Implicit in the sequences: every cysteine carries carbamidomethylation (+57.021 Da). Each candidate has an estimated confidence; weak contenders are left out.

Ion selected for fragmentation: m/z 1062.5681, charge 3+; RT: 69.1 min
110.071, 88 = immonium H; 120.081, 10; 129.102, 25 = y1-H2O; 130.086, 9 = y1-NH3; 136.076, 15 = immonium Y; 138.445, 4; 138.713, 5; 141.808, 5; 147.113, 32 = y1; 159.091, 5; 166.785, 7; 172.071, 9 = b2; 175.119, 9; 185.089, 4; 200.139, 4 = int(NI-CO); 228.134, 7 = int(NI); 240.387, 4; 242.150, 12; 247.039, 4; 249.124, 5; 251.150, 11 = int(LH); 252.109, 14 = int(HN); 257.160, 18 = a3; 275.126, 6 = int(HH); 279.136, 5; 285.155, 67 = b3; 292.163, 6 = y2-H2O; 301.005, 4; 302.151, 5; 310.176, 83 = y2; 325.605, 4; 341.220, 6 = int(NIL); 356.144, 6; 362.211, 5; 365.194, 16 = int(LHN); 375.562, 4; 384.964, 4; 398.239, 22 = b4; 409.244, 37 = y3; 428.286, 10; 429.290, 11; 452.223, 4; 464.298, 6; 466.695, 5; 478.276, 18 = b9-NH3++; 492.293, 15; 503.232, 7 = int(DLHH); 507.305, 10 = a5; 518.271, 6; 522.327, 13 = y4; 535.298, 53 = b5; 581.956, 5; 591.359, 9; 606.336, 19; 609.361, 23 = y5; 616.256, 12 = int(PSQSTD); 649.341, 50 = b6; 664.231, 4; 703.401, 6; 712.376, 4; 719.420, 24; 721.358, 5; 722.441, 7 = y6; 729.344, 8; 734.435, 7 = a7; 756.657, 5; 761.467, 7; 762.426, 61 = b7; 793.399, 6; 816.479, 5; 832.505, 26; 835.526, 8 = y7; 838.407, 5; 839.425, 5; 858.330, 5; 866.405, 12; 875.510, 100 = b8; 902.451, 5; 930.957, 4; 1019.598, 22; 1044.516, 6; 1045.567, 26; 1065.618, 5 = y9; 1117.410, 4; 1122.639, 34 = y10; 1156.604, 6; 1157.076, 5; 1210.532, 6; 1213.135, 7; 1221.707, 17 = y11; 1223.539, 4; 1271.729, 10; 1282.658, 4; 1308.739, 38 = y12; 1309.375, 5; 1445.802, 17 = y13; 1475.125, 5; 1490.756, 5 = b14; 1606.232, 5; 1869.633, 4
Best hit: [+43.0058]-AGLLHNILPSQSTDLHHSVGTELLSLVYK (almost certain)
Modified residues: carbamylation on the N-terminus
Elemental formula: C142H229N39O44
Monoisotopic mass: 3184.6881 Da
Share of listed intensity explained: 68%
Backbone bonds with an ion: 20 of 28
Precursor neutral mass: 3184.682 Da

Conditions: The sample material stems from Homo sapiens. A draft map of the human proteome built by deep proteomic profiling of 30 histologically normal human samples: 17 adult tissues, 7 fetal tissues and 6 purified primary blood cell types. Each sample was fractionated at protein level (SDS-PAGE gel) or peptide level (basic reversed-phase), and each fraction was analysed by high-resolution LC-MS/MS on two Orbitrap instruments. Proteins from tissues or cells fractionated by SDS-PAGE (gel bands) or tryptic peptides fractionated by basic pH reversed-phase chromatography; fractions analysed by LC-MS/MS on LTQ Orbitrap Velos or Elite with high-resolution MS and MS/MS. Experimental condition: clinical group: histologically normal; time: adult; material: monocytes; extract: basic reversed-phase peptide fractionation; method: basic reversed-phase fractionation, LTQ Orbitrap Velos; fraction: 02. The digestion used trypsin. Fragmentation technique: HCD.